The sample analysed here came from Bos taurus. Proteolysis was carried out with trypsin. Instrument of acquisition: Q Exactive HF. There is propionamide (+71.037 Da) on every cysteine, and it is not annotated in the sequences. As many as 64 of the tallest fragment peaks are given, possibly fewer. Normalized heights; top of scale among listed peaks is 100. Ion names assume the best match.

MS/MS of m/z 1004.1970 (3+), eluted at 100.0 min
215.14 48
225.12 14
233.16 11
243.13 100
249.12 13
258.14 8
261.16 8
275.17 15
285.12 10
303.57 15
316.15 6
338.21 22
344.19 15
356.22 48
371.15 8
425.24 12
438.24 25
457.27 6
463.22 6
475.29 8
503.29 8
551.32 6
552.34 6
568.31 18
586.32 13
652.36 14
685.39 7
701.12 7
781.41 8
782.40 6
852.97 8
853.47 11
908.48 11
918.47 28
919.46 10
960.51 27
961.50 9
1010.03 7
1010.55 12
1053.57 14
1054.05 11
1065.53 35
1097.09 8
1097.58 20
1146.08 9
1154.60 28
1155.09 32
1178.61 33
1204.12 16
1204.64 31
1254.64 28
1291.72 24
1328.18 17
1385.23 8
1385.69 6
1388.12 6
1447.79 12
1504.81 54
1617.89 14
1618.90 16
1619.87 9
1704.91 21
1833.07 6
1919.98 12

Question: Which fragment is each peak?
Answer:
275.17 → y2
438.24 → y3
551.32 → y4
652.36 → y5
781.41 → y6
918.47 → y7
1065.53 → y8
1291.72 → y10
1447.79 → y12
1504.81 → y13
1617.89 → y14
1704.91 → y15
852.97 → y15++
1919.98 → y17
960.51 → y17++
1053.57 → y19++
1097.09 → y20++
1154.60 → y21++
1204.12 → y22++
1254.64 → y23++
1328.18 → y24++
243.13 → b2
356.22 → b3
503.29 → b4
1178.61 → b11
258.14 → y2-NH3
908.48 → y16-NH3++
1146.08 → y21-NH3++
225.12 → b2-H2O
338.21 → b3-H2O
586.32 → b5-H2O
685.39 → b6-H2O
215.14 → a2
475.29 → a4
233.16 → internal LF-CO
249.12 → internal FT
261.16 → internal LF
316.15 → internal TVD
463.22 → internal FTVD
853.47 → y15++ iso1
1618.90 → y14 iso1

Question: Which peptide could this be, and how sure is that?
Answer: ELLFTVDSSVSQSIGGVILFHETLYQK
Reliability: very high, 99%

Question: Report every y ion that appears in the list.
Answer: y2, y3, y4, y5, y6, y7, y8, y10, y12, y13, y14, y15, y17, y19, y20, y21, y22, y23 and y24.

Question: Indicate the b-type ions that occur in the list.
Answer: b2, b3, b4 and b11.

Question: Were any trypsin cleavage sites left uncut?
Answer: No, none.